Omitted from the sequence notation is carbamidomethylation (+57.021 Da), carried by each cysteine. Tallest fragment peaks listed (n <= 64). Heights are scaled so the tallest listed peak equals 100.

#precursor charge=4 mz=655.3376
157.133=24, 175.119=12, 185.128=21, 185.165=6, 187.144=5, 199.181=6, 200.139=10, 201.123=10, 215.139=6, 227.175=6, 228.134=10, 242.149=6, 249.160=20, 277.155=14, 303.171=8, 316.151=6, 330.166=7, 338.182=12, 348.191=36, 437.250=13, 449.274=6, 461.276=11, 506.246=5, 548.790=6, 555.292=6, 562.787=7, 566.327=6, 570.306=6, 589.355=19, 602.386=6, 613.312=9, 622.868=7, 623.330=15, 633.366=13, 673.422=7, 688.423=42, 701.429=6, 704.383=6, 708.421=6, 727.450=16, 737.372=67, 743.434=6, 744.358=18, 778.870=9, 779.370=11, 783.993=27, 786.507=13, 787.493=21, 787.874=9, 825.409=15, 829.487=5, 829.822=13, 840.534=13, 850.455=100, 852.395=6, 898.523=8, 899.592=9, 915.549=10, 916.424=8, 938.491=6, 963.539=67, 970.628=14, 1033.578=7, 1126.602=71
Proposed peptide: SQRKGFCFITFDSEQVVTDLLK (firm)
Modified residues: only the fixed ones; Share of listed intensity explained: 22%; From protein: RNA-binding protein squid (sqd, Q08473); Protein's organism: Drosophila melanogaster; Neutral mass: 2617.321 Da; Residues whose order the peaks leave open: S1-F6, C7-F8, F11-D12, T18-D19, L20-K22
Ions assigned: y3 2+ (187.14), int VTD (316.15), int TDL (330.17), y8-H2O 2+ (449.27), b8 2+ (506.25), b9 2+ (562.79), y5 (589.36), b10 2+ (613.31), y6 (688.42), b6 (704.38), b12 2+ (744.36), b13-H2O 2+ (778.87), b13-H2O 2+ 13C (779.37), y7 (787.49), b13 2+ (787.87), b14 2+ (852.40), y8-NH3 (898.52), y8 (915.55), b15 2+ (916.42)
Likely interfering peptide: ALYLLNWVYR (2+), giving y1 (175.12), b2 (185.13), y2 (338.18), b3 (348.19), y3 (437.25), b4 (461.28), y4 (623.33), y5 (737.37), y6 (850.46), y7 (963.54), y8 (1126.60)

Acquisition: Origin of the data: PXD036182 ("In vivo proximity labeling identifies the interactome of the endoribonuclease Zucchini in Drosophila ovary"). The sample derives from Drosophila melanogaster. Ovaries lysed in SDS, acetone precipitated, urea denatured, reduced, alkylated, trypsin digested; biotinylated peptides enriched on streptavidin beads and eluted with acetonitrile/TFA; label-free LC-MS/MS on Orbitrap Eclipse. The peptides come from proteins digested with trypsin. Instrument: Orbitrap Eclipse (fragmentation by HCD).